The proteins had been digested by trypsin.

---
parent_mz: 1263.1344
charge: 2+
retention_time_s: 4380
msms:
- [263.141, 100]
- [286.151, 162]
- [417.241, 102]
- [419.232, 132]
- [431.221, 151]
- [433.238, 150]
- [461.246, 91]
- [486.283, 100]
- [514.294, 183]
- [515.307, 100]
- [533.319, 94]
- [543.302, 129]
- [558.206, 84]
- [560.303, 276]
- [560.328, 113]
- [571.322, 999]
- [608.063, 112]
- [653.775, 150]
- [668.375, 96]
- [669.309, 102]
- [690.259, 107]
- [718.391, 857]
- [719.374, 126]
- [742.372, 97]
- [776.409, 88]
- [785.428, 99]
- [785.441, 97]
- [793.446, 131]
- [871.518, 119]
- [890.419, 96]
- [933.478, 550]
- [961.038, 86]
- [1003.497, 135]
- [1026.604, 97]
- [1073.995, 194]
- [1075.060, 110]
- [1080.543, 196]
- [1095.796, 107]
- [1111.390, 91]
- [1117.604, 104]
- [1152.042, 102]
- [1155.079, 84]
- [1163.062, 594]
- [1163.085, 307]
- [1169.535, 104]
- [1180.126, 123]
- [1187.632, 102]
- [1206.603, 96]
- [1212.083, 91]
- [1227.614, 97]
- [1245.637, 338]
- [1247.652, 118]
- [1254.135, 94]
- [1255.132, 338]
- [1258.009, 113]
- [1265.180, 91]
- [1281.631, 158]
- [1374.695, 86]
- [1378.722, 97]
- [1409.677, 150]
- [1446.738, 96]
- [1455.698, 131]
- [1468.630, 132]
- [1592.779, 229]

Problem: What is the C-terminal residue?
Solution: R, arginine.

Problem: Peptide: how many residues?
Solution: A total of 22 residues.

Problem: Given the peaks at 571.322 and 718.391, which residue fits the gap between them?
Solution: A difference of 147.069 is observed; it matches phenylalanine (F), residue mass 147.068.

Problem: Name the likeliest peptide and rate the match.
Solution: LSPYVSNELLEEAFSQFGPIER (prob. 99%)

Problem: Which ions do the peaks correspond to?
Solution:
m/z 263.141: YV internal
m/z 286.151: y2-H2O
m/z 417.241: y3
m/z 461.246: b4
m/z 514.294: y4
m/z 560.303: b5
m/z 571.322: y5
m/z 718.391: y6
m/z 890.419: b8
m/z 933.478: y8
m/z 1003.497: b9
m/z 1080.543: y9
m/z 1163.085: y20++
m/z 1206.603: y21++
m/z 1227.614: b11-H2O
m/z 1245.637: b11
m/z 1254.135: prec-H2O++
m/z 1374.695: b12
m/z 1409.677: y12
m/z 1592.779: b14

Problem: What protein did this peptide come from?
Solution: Splicing factor, proline- and glutamine-rich (SFPQ, P23246), residues 378 to 399.

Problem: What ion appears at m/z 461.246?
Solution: That's b4 at m/z 461.246, in other words the first 4 residues (LSPY), charge 1+.

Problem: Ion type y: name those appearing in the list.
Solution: y3, y4, y5, y6, y8, y9, y12, y20 and y21.

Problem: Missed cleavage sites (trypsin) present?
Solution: None.